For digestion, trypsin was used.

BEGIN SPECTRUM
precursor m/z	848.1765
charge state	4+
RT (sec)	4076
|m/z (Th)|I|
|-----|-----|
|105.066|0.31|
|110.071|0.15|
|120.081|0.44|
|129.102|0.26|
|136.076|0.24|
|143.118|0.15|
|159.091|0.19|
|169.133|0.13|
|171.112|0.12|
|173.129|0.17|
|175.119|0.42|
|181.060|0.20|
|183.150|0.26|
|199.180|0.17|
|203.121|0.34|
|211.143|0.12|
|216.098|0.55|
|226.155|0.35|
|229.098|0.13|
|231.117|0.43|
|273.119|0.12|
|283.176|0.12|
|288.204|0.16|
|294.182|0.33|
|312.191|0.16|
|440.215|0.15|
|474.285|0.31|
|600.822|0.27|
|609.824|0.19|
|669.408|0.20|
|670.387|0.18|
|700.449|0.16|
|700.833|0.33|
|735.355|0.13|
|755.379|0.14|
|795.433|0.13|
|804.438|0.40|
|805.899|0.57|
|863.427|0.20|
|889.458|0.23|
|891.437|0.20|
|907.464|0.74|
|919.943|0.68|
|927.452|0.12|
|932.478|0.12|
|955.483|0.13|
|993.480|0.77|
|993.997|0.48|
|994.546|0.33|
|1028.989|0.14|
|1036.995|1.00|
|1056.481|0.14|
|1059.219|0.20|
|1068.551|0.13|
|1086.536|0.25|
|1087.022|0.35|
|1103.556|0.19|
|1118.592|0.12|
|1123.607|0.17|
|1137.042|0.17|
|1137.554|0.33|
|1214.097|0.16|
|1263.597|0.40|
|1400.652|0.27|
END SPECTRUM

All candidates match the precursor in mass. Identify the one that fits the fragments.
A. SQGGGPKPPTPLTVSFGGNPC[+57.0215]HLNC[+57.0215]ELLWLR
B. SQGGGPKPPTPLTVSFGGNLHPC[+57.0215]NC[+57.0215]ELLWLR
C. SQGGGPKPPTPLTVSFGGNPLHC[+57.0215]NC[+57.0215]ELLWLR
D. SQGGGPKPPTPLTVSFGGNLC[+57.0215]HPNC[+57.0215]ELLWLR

Which one? C, SQGGGPKPPTPLTVSFGGNPLHC[+57.0215]NC[+57.0215]ELLWLR. Count of matched b and y ions: 17 for A, 18 for B, 20 for C and 18 for D.

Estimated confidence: 99%
Assignments:
immonium H: 110.071
immonium F: 120.081
immonium W: 159.091
y1+: 175.119
internal-PL-CO: 183.150
internal-PL: 211.143
b2+: 216.098
internal-PK: 226.155
b3+: 273.119
internal-GPK: 283.176
y2+: 288.204
y4++: 294.182
internal-TPL: 312.191
y3+: 474.285
b13-H2O++: 600.822
b13++: 609.824
y5+: 700.449
y10++: 700.833
y12++: 805.899
b10-H2O+: 889.458
y14++: 891.437
b10+: 907.464
y15++: 919.943
y16++: 993.480
y17++: 1036.995
y18++: 1086.536
y8+: 1103.556
y19++: 1137.042
y9+: 1263.597
y10+: 1400.652